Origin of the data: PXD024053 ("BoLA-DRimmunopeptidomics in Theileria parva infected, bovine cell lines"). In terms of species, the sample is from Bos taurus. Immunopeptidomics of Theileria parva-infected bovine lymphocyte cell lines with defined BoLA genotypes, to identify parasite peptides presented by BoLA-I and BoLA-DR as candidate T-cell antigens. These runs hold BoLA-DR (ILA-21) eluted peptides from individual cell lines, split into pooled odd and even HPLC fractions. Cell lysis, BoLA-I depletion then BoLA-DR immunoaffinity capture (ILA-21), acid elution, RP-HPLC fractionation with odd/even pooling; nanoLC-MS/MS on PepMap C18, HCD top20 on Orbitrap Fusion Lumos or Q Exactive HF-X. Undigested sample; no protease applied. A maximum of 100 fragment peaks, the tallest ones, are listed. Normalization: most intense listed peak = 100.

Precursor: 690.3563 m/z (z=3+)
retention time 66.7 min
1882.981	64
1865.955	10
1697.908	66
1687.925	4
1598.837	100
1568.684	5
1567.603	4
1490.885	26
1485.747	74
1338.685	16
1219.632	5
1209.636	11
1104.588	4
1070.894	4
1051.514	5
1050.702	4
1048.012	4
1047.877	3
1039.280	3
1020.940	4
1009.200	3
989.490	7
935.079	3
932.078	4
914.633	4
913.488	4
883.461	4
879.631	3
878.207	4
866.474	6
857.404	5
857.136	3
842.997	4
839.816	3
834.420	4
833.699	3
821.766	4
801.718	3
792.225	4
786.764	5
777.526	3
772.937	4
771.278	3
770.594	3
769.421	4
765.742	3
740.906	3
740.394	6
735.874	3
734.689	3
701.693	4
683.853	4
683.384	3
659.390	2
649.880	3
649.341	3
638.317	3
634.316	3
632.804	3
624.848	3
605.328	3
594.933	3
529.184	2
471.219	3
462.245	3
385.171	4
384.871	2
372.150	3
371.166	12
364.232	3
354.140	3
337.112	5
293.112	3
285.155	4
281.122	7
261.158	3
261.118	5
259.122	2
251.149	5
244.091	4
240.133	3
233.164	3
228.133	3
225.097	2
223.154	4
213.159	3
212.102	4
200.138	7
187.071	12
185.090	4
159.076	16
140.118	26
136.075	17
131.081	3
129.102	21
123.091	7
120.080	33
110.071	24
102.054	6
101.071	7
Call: GEGQVLFETEISRKLFDT
Certainty: secure, 99%
Alternative assignments: none in contention
Chemical formula: C92H145N23O31; Calculated monoisotopic mass: 2068.0477 Da; Intensity explained: 55%; Protein's organism: Bos taurus; Precursor neutral mass: 2068.047 Da; Order not shown by the fragments: G1-E2, T9-I11, S12-T18
Fragment matches:
m/z 1598.837: y13
m/z 1485.747: y12
m/z 1697.908: y14
m/z 1882.981: y16
m/z 120.080: imm F
m/z 1338.685: y11
m/z 159.076: a2
m/z 187.071: b2
m/z 1209.636: y10
m/z 1865.955: y16-NH3
m/z 200.138: QV-CO internal
m/z 101.071: imm Q
m/z 102.054: y1-H2O
m/z 866.474: y7
m/z 285.155: GQV internal
m/z 244.091: b3
m/z 913.488: y15^2+
m/z 372.150: b4
m/z 233.164: LF-CO internal
m/z 605.328: y10^2+
m/z 213.159: VL internal
m/z 261.158: LF internal
m/z 228.133: QV internal
m/z 471.219: b5
m/z 354.140: b4-H2O